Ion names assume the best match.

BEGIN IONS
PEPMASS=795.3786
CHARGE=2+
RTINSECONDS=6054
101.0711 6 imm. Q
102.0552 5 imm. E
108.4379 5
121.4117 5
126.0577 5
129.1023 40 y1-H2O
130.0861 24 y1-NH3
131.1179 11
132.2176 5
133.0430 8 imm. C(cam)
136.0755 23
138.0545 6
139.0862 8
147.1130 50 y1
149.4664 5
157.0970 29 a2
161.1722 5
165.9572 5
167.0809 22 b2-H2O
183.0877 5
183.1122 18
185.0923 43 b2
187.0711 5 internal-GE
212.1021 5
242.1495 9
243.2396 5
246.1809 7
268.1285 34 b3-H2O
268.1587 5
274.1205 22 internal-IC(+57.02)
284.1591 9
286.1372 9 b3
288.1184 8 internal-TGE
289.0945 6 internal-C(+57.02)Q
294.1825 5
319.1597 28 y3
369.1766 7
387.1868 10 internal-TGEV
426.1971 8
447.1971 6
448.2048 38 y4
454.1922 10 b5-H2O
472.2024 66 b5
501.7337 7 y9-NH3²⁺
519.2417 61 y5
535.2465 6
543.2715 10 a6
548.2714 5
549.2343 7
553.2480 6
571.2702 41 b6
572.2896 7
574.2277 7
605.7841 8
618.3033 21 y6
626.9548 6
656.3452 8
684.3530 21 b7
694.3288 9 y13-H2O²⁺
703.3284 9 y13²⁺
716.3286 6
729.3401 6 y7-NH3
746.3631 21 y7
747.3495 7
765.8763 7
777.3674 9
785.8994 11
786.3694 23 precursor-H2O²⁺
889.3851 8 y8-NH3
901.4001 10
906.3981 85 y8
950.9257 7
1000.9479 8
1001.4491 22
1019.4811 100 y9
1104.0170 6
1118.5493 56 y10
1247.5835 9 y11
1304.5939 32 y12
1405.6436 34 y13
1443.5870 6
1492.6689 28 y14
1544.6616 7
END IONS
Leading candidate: PSTGEVIC(+57.02)QVAEGDK
Match confidence: firm
Runners-up: none found
Theoretical neutral mass: 1588.7403 Da
Precursor mass error: +1.5 ppm
Share of listed intensity explained: 75%
Bond coverage: 13 of 14
Protein: Aldehyde dehydrogenase, mitochondrial (ALDH2, P05091)
Location: 59-73
Taxon: Homo sapiens
Neutral mass: 1588.743 Da
Order not shown by the fragments: G13-D14

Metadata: Organism of origin: Homo sapiens. Recorded for this sample: material: colorectal tissue, microdissected cells (FFPE); clinical group: adenoma. Peptide fragmentation: HCD.